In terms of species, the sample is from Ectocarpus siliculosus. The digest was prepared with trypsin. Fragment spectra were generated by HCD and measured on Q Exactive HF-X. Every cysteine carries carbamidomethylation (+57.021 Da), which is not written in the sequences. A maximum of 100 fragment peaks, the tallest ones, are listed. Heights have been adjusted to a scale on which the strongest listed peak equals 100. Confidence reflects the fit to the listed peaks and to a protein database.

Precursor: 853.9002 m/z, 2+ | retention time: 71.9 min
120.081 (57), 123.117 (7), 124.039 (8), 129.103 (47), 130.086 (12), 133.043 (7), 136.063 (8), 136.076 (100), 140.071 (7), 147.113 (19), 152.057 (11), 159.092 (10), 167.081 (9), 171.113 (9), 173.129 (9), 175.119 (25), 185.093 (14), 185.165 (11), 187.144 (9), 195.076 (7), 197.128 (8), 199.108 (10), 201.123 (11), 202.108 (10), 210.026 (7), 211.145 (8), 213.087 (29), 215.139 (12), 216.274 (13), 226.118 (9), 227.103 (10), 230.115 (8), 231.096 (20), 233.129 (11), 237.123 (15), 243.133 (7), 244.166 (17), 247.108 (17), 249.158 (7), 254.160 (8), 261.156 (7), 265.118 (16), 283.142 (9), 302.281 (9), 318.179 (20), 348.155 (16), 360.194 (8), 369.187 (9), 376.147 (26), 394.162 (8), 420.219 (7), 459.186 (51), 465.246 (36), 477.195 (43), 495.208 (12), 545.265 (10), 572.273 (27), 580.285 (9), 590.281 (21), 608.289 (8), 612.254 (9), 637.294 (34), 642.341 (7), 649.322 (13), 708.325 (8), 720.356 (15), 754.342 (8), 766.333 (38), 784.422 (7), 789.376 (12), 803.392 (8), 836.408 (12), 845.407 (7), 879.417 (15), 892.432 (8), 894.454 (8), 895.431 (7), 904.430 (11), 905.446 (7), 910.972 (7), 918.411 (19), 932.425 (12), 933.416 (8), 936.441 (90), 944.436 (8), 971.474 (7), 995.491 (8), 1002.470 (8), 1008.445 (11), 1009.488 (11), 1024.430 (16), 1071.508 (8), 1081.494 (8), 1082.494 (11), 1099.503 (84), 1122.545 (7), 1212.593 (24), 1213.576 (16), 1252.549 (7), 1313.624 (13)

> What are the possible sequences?
ETYTLYGIEGDFGNK
P(correct): 99%

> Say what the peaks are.
120.081 -> imm F, 129.103 -> y1-H2O, 130.086 -> y1-NH3, 136.076 -> imm Y, 147.113 -> y1, 171.113 -> int(GI), 187.144 -> int(TL-CO), 197.128 -> int(TL-H2O), 213.087 -> b2-H2O, 215.139 -> int(TL), 231.096 -> b2, 237.123 -> int(TY-CO), 243.133 -> int(IE), 247.108 -> int(TY-H2O), 261.156 -> y2, 265.118 -> int(TY), 318.179 -> y3, 376.147 -> b3-H2O, 394.162 -> b3, 465.246 -> y4, 477.195 -> b4-H2O, 495.208 -> b4, 590.281 -> b5-H2O, 608.289 -> b5, 637.294 -> y6, 766.333 -> y7, 789.376 -> y14^2, 879.417 -> y8, 936.441 -> y9, 1081.494 -> y10-H2O, 1082.494 -> y10-NH3, 1099.503 -> y10, 1212.593 -> y11, 1313.624 -> y12

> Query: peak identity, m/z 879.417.
m/z 879.417 is assigned as y8, that is, the last 8 residues (IEGDFGNK), charge 1+.

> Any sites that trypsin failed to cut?
None present.